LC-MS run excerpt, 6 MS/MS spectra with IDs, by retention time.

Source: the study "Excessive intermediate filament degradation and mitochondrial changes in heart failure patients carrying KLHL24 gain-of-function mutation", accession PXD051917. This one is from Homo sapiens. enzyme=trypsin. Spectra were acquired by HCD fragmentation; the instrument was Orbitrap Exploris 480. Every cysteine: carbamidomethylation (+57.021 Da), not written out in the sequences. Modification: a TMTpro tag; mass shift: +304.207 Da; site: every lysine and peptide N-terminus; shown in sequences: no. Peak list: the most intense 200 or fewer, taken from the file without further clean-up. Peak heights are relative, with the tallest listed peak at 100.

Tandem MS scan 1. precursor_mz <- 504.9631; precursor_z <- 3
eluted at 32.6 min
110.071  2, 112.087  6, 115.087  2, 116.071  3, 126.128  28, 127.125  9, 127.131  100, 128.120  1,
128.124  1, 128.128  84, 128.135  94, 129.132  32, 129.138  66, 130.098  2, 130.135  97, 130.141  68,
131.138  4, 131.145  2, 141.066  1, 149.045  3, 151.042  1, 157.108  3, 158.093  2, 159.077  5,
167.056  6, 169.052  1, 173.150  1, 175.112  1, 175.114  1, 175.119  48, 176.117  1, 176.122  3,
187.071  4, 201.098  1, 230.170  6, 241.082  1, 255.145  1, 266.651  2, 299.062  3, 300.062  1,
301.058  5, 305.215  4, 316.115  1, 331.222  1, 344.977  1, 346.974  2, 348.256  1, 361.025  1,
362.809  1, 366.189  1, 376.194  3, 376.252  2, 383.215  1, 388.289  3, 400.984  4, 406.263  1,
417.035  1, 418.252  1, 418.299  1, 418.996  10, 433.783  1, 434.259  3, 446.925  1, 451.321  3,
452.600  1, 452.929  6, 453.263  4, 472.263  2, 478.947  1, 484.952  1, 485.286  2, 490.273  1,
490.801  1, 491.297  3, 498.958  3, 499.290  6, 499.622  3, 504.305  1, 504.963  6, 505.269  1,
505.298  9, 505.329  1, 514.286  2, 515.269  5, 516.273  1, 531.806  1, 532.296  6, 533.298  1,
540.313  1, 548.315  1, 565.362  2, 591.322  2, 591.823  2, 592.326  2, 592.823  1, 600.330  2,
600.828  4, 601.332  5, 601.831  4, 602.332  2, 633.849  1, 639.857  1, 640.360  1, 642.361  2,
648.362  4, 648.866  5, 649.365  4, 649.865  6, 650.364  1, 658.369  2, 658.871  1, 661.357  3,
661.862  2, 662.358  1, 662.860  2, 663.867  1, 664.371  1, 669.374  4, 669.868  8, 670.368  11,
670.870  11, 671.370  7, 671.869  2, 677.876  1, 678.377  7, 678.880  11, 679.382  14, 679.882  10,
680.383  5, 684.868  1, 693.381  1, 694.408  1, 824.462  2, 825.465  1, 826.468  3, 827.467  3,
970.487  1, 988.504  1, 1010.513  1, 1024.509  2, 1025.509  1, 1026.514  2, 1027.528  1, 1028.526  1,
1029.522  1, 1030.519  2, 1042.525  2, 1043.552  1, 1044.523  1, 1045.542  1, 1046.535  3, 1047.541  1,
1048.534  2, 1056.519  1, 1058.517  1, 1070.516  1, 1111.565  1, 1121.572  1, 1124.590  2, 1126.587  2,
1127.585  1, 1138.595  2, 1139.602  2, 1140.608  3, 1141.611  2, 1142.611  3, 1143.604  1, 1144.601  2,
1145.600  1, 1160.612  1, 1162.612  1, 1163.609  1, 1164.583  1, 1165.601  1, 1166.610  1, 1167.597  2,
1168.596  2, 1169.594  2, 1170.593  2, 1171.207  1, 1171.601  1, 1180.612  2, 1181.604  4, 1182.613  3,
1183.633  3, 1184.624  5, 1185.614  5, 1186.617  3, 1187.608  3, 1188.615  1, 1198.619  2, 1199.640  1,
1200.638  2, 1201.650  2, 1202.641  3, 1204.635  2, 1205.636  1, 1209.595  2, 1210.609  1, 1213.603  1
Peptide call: EKDNSRR (prob. 98%)
Modified residues: only the fixed ones | Monoisotopic mass: 1511.8665 Da
Annotation: [(175.119, "y1"), (331.222, "y2"), (418.252, "y3"), (532.296, "y4"), (266.651, "y4++"), (540.313, "y6++"), (434.259, "b1"), (433.783, "b2++"), (491.297, "b3++"), (548.315, "b4++"), (157.108, "y1-H2O"), (158.093, "y1-NH3"), (514.286, "y4-H2O"), (515.269, "y4-NH3"), (531.806, "y6-NH3++"), (406.263, "a1"), (498.958, "p-H2O+++"), (499.290, "p-NH3+++"), (504.963, "p+++"), (112.087, "imm. R-NH3"), (305.215, "intact tag"), (126.128, "tag reporter"), (127.125, "tag reporter"), (127.131, "tag reporter"), (128.124, "tag reporter"), (128.128, "tag reporter"), (128.135, "tag reporter"), (129.132, "tag reporter"), (129.138, "tag reporter"), (130.135, "tag reporter"), (130.141, "tag reporter"), (131.138, "tag reporter"), (131.145, "tag reporter"), (176.122, "y1 13C"), (499.622, "p-NH3+++ 13C"), (505.298, "p+++ 13C"), (516.273, "y4-NH3 13C"), (533.298, "y4 13C")]

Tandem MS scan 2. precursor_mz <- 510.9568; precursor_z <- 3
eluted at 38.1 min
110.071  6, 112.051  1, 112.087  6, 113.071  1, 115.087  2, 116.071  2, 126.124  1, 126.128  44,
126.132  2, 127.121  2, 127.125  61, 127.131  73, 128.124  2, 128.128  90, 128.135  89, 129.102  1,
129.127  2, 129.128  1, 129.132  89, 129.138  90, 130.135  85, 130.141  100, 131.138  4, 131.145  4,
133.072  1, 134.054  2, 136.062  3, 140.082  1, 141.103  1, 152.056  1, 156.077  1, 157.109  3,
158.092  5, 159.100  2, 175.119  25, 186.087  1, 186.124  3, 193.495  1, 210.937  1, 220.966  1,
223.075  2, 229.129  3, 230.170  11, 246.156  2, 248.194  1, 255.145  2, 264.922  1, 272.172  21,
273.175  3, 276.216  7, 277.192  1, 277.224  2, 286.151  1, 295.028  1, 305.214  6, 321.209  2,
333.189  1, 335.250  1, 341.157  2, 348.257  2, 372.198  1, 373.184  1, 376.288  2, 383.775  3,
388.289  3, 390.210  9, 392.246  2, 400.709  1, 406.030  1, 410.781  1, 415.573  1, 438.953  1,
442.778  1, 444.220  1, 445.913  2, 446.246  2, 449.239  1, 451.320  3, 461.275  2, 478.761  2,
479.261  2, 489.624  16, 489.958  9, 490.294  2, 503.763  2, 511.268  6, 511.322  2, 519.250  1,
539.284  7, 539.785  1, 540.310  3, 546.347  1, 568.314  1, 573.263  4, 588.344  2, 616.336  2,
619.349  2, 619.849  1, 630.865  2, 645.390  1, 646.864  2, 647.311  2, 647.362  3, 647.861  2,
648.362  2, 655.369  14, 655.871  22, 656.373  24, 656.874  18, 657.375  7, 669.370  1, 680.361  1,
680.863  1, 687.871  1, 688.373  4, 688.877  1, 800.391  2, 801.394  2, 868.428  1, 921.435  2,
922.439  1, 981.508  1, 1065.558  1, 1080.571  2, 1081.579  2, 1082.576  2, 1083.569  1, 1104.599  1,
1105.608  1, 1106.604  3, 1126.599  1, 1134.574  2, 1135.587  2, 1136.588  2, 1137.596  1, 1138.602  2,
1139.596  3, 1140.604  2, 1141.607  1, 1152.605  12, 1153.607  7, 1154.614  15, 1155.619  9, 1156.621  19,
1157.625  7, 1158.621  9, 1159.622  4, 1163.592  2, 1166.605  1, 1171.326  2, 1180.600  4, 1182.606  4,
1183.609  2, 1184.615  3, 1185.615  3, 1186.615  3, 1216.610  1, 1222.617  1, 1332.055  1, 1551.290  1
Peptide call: M[+15.9949]KQEGSAR (prob. 90%)
Modified residues: oxidation on M1 | Monoisotopic mass: 1529.8481 Da
Annotation: [(175.119, "y1"), (246.156, "y2"), (333.189, "y3"), (390.210, "y4"), (519.250, "y5"), (647.311, "y6"), (540.310, "y7++"), (442.778, "b2++"), (157.109, "y1-H2O"), (158.092, "y1-NH3"), (229.129, "y2-NH3"), (372.198, "y4-H2O"), (373.184, "y4-NH3"), (489.624, "p-CH4SO+++"), (112.087, "imm. R-NH3"), (305.214, "intact tag"), (126.124, "tag reporter"), (126.128, "tag reporter"), (126.132, "tag reporter"), (127.121, "tag reporter"), (127.125, "tag reporter"), (127.131, "tag reporter"), (128.124, "tag reporter"), (128.128, "tag reporter"), (128.135, "tag reporter"), (129.127, "tag reporter"), (129.128, "tag reporter"), (129.132, "tag reporter"), (129.138, "tag reporter"), (130.135, "tag reporter"), (130.141, "tag reporter"), (131.138, "tag reporter"), (131.145, "tag reporter"), (489.958, "p-CH4SO+++ 13C"), (490.294, "p-CH4SO+++ 13C2")]

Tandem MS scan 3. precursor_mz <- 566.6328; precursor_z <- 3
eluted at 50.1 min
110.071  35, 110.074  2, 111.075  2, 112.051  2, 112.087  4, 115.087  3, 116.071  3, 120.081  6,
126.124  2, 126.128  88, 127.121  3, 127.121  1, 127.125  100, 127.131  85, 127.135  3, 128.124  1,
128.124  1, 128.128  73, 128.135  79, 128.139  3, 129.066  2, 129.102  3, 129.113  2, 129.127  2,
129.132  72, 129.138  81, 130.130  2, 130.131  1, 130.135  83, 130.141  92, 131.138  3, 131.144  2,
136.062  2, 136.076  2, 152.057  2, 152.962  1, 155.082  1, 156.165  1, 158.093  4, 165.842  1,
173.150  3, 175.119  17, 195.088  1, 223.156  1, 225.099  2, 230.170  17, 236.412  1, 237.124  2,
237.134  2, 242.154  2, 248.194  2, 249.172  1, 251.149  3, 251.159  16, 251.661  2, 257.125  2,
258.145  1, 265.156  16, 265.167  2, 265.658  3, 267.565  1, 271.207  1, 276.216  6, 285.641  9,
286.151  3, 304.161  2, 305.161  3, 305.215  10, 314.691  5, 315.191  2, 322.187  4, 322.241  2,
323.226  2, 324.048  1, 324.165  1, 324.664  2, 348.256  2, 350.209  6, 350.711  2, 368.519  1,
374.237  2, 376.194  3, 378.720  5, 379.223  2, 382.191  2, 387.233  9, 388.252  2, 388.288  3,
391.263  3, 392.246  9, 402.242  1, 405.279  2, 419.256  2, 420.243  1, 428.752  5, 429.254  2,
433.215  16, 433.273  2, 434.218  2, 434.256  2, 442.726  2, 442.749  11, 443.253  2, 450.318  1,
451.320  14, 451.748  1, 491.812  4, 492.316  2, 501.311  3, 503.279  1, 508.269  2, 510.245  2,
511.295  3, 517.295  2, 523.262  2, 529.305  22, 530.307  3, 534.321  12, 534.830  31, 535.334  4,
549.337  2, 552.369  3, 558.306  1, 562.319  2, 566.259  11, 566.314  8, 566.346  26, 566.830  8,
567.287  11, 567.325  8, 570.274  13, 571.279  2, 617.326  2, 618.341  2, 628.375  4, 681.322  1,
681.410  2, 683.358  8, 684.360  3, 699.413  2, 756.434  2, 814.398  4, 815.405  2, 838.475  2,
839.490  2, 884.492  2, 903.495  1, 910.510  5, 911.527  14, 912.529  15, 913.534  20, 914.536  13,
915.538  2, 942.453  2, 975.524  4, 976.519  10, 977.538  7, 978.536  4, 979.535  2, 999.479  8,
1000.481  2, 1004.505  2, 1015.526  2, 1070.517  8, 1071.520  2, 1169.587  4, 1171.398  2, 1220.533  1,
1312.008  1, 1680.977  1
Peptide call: SHVAGQMLHGGGSR (prob. 99%)
Modified residues: only the fixed ones | Monoisotopic mass: 1696.8752 Da
Annotation: [(175.119, "y1"), (376.194, "y4"), (433.215, "y5"), (570.274, "y6"), (285.641, "y6++"), (683.358, "y7"), (814.398, "y8"), (942.453, "y9"), (999.479, "y10"), (1070.517, "y11"), (1169.587, "y12"), (392.246, "b1"), (529.305, "b2"), (265.156, "b2++"), (628.375, "b3"), (314.691, "b3++"), (699.413, "b4"), (350.209, "b4++"), (756.434, "b5"), (378.720, "b5++"), (884.492, "b6"), (442.749, "b6++"), (1015.526, "b7"), (508.269, "b7++"), (158.093, "y1-NH3"), (511.295, "b2-H2O"), (501.311, "a2"), (129.066, "internal AG"), (195.088, "internal HG"), (223.156, "internal LH-CO"), (237.134, "internal HV"), (251.149, "internal LH"), (257.125, "internal AGQ"), (382.191, "internal MLH"), (110.071, "imm. H"), (112.087, "imm. R-NH3"), (129.113, "imm. R"), (305.215, "intact tag"), (126.124, "tag reporter"), (126.128, "tag reporter"), (127.121, "tag reporter"), (127.121, "tag reporter"), (127.125, "tag reporter"), (127.131, "tag reporter"), (127.135, "tag reporter"), (128.124, "tag reporter"), (128.124, "tag reporter"), (128.128, "tag reporter"), (128.135, "tag reporter"), (128.139, "tag reporter"), (129.127, "tag reporter"), (129.132, "tag reporter"), (129.138, "tag reporter"), (130.130, "tag reporter"), (130.131, "tag reporter"), (130.135, "tag reporter"), (130.141, "tag reporter"), (131.138, "tag reporter"), (131.144, "tag reporter"), (111.075, "imm. H 13C"), (265.658, "b2++ 13C"), (315.191, "b3++ 13C"), (350.711, "b4++ 13C"), (379.223, "b5++ 13C"), (434.218, "y5 13C"), (443.253, "b6++ 13C"), (530.307, "b2 13C"), (571.279, "y6 13C"), (684.360, "y7 13C"), (815.405, "y8 13C"), (1000.481, "y10 13C"), (1071.520, "y11 13C")]

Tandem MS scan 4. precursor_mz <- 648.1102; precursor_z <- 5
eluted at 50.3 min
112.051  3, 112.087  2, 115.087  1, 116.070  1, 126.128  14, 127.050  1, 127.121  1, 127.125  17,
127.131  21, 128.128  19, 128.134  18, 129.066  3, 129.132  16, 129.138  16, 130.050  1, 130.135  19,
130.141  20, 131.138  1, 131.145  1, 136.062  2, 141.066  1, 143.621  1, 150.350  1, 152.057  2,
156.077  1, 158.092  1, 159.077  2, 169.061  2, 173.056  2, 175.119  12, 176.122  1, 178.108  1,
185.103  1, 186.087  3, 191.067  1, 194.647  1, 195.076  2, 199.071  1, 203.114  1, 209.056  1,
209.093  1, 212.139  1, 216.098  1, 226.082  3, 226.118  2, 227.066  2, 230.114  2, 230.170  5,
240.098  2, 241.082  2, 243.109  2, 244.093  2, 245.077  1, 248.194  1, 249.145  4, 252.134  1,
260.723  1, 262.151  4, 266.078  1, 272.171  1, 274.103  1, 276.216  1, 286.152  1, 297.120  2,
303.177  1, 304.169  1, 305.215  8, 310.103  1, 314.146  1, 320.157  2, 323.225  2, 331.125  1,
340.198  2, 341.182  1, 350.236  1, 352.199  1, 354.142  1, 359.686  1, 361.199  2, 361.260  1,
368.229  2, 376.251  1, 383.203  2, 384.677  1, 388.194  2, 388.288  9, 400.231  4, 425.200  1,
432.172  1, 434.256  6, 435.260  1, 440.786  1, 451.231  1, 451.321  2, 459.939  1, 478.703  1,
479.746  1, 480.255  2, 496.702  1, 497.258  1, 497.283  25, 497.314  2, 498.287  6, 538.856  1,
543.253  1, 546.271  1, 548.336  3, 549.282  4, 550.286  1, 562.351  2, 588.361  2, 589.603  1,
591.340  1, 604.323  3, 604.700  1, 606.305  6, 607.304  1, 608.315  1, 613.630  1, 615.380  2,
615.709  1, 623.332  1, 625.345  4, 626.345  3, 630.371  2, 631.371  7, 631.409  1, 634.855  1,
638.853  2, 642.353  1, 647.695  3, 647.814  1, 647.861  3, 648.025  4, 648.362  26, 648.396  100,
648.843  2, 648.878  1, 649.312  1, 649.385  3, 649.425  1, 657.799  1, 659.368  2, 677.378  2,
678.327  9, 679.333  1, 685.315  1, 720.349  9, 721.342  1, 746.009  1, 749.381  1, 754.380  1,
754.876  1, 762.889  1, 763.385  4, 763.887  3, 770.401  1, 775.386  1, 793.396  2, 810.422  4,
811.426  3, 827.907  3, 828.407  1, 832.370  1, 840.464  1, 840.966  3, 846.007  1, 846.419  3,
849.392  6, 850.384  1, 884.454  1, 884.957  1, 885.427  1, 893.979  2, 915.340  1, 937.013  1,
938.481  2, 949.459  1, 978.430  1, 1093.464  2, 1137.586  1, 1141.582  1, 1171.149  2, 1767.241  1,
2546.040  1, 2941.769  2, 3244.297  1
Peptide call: EDGNEEDKENQGDETQGQQPPQR (prob. 99%)
Modified residues: only the fixed ones | Monoisotopic mass: 3235.5111 Da
Annotation: [(175.119, "y1"), (303.177, "y2"), (400.231, "y3"), (497.283, "y4"), (249.145, "y4++"), (625.345, "y5"), (810.422, "y7"), (938.481, "y8"), (434.256, "b1"), (549.282, "b2"), (606.305, "b3"), (720.349, "b4"), (849.392, "b5"), (978.430, "b6"), (1093.464, "b7"), (763.385, "b8++"), (827.907, "b9++"), (158.092, "y1-NH3"), (286.152, "y2-NH3"), (383.203, "y3-NH3"), (480.255, "y4-NH3"), (608.315, "y5-NH3"), (793.396, "y7-NH3"), (832.370, "b5-NH3"), (754.380, "b8-H2O++"), (754.876, "b8-NH3++"), (173.056, "internal DG"), (186.087, "internal QG"), (216.098, "internal NE-CO"), (226.082, "internal NE-H2O"), (226.118, "internal QP"), (227.066, "internal ED-H2O"), (230.114, "internal TQ"), (243.109, "internal NQ"), (244.093, "internal NE"), (245.077, "internal ED"), (314.146, "internal QGQ"), (451.231, "internal QQPP"), (548.336, "internal DK"), (562.351, "internal KE"), (659.368, "internal EDK-H2O"), (677.378, "internal EDK"), (112.087, "imm. R-NH3"), (305.215, "intact tag"), (126.128, "tag reporter"), (127.121, "tag reporter"), (127.125, "tag reporter"), (127.131, "tag reporter"), (128.128, "tag reporter"), (128.134, "tag reporter"), (129.132, "tag reporter"), (129.138, "tag reporter"), (130.135, "tag reporter"), (130.141, "tag reporter"), (131.138, "tag reporter"), (131.145, "tag reporter"), (176.122, "y1 13C"), (435.260, "b1 13C"), (498.287, "y4 13C"), (550.286, "b2 13C"), (607.304, "b3 13C"), (626.345, "y5 13C"), (763.887, "b8++ 13C"), (811.426, "y7 13C"), (828.407, "b9++ 13C")]

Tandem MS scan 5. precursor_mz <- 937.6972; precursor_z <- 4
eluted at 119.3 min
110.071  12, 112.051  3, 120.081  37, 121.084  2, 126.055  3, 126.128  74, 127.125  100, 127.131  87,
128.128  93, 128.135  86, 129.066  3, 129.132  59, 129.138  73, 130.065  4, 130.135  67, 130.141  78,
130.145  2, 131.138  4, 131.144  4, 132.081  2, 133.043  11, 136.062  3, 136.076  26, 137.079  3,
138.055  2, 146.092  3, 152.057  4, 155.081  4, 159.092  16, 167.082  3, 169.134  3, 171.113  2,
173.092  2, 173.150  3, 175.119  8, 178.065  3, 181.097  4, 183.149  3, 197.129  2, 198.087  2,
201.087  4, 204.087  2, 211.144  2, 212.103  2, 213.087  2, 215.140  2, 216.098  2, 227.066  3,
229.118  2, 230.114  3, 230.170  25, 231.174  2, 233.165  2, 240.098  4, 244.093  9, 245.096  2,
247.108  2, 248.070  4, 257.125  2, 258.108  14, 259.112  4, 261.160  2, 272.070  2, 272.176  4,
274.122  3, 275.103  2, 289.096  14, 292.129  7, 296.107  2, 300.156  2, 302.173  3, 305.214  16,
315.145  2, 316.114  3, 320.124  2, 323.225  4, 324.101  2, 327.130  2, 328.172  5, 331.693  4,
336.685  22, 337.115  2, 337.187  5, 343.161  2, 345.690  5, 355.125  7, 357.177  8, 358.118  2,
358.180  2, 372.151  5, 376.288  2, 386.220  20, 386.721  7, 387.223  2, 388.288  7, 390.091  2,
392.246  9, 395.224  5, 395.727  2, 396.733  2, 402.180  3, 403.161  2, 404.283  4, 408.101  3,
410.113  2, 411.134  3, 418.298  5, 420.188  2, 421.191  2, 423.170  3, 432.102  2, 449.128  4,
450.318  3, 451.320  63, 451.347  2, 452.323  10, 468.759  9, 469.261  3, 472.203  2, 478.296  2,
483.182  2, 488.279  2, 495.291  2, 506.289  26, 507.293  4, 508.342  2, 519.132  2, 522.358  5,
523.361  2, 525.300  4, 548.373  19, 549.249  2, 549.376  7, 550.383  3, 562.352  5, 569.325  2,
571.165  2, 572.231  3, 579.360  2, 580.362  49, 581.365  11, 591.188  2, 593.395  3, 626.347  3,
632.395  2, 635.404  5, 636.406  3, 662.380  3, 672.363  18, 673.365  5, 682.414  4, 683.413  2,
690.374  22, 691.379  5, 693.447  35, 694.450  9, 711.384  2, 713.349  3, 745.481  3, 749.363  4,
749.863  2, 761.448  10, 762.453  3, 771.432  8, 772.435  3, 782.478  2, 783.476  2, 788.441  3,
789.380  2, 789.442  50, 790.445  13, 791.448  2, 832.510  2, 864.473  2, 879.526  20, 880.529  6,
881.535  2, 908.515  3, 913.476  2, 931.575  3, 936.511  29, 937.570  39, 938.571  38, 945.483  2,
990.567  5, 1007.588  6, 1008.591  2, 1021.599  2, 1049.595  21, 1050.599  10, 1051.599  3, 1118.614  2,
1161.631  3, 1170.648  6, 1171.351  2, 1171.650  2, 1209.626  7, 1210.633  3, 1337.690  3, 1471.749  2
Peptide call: SNPSVFLCQCSCYVAEDQQYQWLEK (prob. 99%)
Modified residues: only the fixed ones | Monoisotopic mass: 3746.7664 Da
Annotation: [(451.320, "y1"), (580.362, "y2"), (693.447, "y3"), (879.526, "y4"), (1007.588, "y5"), (1170.648, "y6"), (392.246, "b1"), (506.289, "b2"), (690.374, "b4"), (789.442, "b5"), (1049.595, "b7"), (1209.626, "b8"), (1337.690, "b9"), (562.352, "y2-H2O"), (990.567, "y5-NH3"), (495.291, "y5-H2O++"), (488.279, "b2-H2O"), (672.363, "b4-H2O"), (771.432, "b5-H2O"), (478.296, "a2"), (662.380, "a4"), (761.448, "a5"), (1021.599, "a7"), (171.113, "internal VA"), (173.092, "internal AE-CO"), (201.087, "internal AE"), (212.103, "internal NP"), (216.098, "internal DQ-CO"), (233.165, "internal FL-CO"), (244.093, "internal DQ"), (248.070, "internal CS"), (257.125, "internal QQ"), (261.160, "internal FL"), (274.122, "internal LC"), (289.096, "internal CQ"), (292.129, "internal QY"), (296.107, "internal CY-CO"), (300.156, "internal VAE"), (315.145, "internal QW"), (316.114, "internal AED"), (324.101, "internal CY"), (372.151, "internal DQQ"), (390.091, "internal CSC-H2O"), (402.180, "internal LCQ"), (408.101, "internal CSC"), (411.134, "internal SCY"), (420.188, "internal QQY"), (421.191, "internal FLC"), (423.170, "internal CYV"), (449.128, "internal CQC"), (549.249, "internal FLCQ"), (571.165, "internal CSCY"), (120.081, "imm. F"), (133.043, "imm. C(cam)"), (136.076, "imm. Y"), (159.092, "imm. W"), (305.214, "intact tag"), (126.128, "tag reporter"), (127.125, "tag reporter"), (127.131, "tag reporter"), (128.128, "tag reporter"), (128.135, "tag reporter"), (129.132, "tag reporter"), (129.138, "tag reporter"), (130.135, "tag reporter"), (130.141, "tag reporter"), (130.145, "tag reporter"), (131.138, "tag reporter"), (131.144, "tag reporter"), (121.084, "imm. F 13C"), (137.079, "imm. Y 13C"), (245.096, "internal DQ 13C"), (452.323, "y1 13C"), (507.293, "b2 13C"), (581.365, "y2 13C"), (673.365, "b4-H2O 13C"), (691.379, "b4 13C"), (694.450, "y3 13C"), (762.453, "a5 13C"), (772.435, "b5-H2O 13C"), (790.445, "b5 13C"), (791.448, "b5 13C2"), (880.529, "y4 13C"), (881.535, "y4 13C2"), (1008.591, "y5 13C"), (1050.599, "b7 13C"), (1051.599, "b7 13C2"), (1171.650, "y6 13C"), (1210.633, "b8 13C")]

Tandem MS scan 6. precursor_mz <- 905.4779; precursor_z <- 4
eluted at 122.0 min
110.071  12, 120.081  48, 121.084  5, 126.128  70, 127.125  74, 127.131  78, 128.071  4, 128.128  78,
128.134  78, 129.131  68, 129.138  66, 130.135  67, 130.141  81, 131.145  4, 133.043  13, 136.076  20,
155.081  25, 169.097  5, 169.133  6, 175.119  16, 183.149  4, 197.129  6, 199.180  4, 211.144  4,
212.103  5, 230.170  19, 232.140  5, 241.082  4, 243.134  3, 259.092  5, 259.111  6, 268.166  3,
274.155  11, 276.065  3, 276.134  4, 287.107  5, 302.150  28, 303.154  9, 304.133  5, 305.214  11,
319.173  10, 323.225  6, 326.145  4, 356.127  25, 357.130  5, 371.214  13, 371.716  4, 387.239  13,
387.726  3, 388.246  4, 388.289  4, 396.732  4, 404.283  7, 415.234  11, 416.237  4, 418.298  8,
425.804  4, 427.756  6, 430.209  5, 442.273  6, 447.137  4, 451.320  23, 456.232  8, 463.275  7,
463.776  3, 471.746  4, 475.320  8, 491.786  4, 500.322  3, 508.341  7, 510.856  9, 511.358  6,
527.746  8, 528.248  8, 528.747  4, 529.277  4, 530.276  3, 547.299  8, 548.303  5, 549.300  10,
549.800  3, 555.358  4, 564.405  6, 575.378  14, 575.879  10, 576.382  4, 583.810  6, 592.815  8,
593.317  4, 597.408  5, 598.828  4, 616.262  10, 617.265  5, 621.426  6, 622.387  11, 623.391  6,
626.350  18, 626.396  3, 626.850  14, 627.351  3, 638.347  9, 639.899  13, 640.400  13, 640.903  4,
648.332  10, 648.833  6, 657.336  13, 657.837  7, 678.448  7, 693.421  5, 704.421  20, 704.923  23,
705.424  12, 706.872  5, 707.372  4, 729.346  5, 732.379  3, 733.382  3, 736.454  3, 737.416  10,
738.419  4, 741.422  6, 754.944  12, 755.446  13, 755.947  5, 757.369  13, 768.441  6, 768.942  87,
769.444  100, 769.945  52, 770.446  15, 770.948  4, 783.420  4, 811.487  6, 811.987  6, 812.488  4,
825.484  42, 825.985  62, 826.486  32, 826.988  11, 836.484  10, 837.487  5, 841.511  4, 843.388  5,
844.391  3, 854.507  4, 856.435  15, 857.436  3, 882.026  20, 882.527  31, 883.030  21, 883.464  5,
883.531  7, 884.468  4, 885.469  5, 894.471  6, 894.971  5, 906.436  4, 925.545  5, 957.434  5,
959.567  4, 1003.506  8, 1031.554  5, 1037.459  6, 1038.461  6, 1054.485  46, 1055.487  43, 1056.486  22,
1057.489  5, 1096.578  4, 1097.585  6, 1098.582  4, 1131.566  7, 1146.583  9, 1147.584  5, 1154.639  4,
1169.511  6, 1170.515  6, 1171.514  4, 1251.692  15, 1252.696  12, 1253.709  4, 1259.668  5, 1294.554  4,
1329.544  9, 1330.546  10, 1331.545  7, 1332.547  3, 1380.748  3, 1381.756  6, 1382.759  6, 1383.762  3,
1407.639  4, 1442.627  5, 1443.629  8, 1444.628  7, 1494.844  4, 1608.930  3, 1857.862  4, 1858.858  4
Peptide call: LKGIEEEEILPGFILCDPNNLCHSGR (prob. 99%)
Modified residues: only the fixed ones | Monoisotopic mass: 3617.8831 Da
Annotation: [(175.119, "y1"), (232.140, "y2"), (319.173, "y3"), (456.232, "y4"), (616.262, "y5"), (729.346, "y6"), (843.388, "y7"), (957.434, "y8"), (1054.485, "y9"), (527.746, "y9++"), (1169.511, "y10"), (1329.544, "y11"), (1442.627, "y12"), (418.298, "b1"), (425.804, "b2++"), (510.856, "b4++"), (575.378, "b5++"), (639.899, "b6++"), (704.421, "b7++"), (768.942, "b8++"), (825.484, "b9++"), (882.026, "b10++"), (1037.459, "y9-NH3"), (268.166, "internal LPG"), (302.150, "internal PGF"), (326.145, "internal PNN"), (415.234, "internal LPGF"), (110.071, "imm. H"), (120.081, "imm. F"), (133.043, "imm. C(cam)"), (305.214, "intact tag"), (126.128, "tag reporter"), (127.125, "tag reporter"), (127.131, "tag reporter"), (128.128, "tag reporter"), (128.134, "tag reporter"), (129.131, "tag reporter"), (129.138, "tag reporter"), (130.135, "tag reporter"), (130.141, "tag reporter"), (131.145, "tag reporter"), (121.084, "imm. F 13C"), (303.154, "internal PGF 13C"), (416.237, "internal LPGF 13C"), (511.358, "b4++ 13C"), (528.248, "y9++ 13C"), (528.747, "y9++ 13C2"), (575.879, "b5++ 13C"), (576.382, "b5++ 13C2"), (617.265, "y5 13C"), (640.400, "b6++ 13C"), (640.903, "b6++ 13C2"), (704.923, "b7++ 13C"), (705.424, "b7++ 13C2"), (769.444, "b8++ 13C"), (769.945, "b8++ 13C2"), (770.446, "b8++ 13C3"), (825.985, "b9++ 13C"), (826.486, "b9++ 13C2"), (826.988, "b9++ 13C3"), (844.391, "y7 13C"), (882.527, "b10++ 13C"), (883.030, "b10++ 13C2"), (883.531, "b10++ 13C3"), (1038.461, "y9-NH3 13C"), (1055.487, "y9 13C"), (1056.486, "y9 13C2"), (1057.489, "y9 13C3"), (1170.515, "y10 13C"), (1171.514, "y10 13C2"), (1330.546, "y11 13C"), (1331.545, "y11 13C2"), (1332.547, "y11 13C3"), (1443.629, "y12 13C"), (1444.628, "y12 13C2")]